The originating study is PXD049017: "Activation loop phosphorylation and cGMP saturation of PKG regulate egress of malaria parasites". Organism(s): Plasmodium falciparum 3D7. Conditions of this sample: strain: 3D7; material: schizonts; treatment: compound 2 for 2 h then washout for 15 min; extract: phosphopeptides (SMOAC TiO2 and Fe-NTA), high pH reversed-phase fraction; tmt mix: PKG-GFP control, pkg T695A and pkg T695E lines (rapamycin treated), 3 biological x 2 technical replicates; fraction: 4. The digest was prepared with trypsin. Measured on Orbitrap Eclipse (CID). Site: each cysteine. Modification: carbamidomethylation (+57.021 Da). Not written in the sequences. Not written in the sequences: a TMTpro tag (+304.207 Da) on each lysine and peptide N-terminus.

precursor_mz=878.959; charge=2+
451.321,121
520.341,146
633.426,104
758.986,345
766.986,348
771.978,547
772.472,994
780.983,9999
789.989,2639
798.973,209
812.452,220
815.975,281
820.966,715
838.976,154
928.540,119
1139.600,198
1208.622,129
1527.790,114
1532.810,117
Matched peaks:
451.321,y1
520.341,y2-H3PO4
633.426,y3-H3PO4
928.540,b5-H3PO4
1139.600,b6
1208.622,b7-H3PO4
Ranked matches:
- RNNRT[+79.9663]IS[+79.9663]K (strong)
PTMs: phosphorylation on T5 and phosphorylation on S7 | Calculated mass: 1755.9043 Da | Intensity explained: 5% | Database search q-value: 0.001 | Observed mass: 1755.903 Da | Stretches of unproven order: R1-I6